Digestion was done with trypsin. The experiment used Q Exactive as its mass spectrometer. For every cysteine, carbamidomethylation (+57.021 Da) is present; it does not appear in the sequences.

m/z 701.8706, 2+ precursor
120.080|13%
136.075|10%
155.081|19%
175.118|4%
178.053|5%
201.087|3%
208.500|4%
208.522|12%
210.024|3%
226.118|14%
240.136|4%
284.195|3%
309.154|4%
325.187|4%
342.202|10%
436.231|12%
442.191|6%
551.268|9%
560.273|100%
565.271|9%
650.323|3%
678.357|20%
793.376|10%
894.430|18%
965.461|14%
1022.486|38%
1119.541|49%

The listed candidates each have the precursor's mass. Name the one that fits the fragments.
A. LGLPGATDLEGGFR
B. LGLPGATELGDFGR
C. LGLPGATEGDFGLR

Choice A, LGLPGATDLEGGFR. The matched b and y ions number 11 for A, 9 for B and 8 for C.

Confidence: confident
Fragment ions: immonium F = 120.08, internal-PG = 155.08, y(1) = 175.12, internal-PGA = 226.12, b(3) = 284.20, internal-GLPG = 325.19, y(4) = 436.23, internal-PGATD = 442.19, y(11)-H2O++ = 551.27, y(11)++ = 560.27, y(5) = 565.27, y(6) = 678.36, y(7) = 793.38, y(8) = 894.43, y(9) = 965.46, y(10) = 1022.49, y(11) = 1119.54